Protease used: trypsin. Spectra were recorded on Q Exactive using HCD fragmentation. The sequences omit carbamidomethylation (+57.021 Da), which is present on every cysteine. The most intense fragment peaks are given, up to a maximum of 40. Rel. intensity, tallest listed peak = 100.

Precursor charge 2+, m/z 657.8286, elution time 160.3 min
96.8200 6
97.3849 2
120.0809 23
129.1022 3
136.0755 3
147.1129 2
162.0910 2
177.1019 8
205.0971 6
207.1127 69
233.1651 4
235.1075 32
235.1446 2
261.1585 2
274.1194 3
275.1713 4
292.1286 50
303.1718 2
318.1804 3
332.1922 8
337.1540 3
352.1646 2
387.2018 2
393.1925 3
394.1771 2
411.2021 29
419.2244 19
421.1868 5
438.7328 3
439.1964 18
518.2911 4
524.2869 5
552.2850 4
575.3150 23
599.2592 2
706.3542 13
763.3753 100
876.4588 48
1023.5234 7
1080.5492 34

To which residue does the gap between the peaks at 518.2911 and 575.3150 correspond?
The spacing comes out at 57.0239. That corresponds to glycine (G), residue mass 57.0215.

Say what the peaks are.
147.1129: y1, 275.1713: y3, 332.1922: y4, 419.2244: y5, 518.2911: y6, 575.3150: y7, 706.3542: y8, 763.3753: y9, 876.4588: y10, 438.7328: y10^2, 1023.5234: y11, 1080.5492: y12, 235.1075: b2, 292.1286: b3, 439.1964: b4, 552.2850: b5, 129.1022: y1-H2O, 274.1194: b3-H2O, 421.1868: b4-H2O, 207.1127: a2, 411.2021: a4, 524.2869: a5, 177.1019: FG-CO internal, 205.0971: FG internal, 233.1651: FI-CO internal, 261.1585: FI internal, 318.1804: GFI internal, 352.1646: FGF internal, 120.0809: immonium F

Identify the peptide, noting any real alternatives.
SFGFIGMGVSGGAK
ID confidence: 99%

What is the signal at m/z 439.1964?
The ion observed at m/z 439.1964 is b4. It represents the first 4 residues (SFGF), charge 1+.

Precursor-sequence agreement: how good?
The calculated m/z is 657.8292, so the error is -0.9 ppm.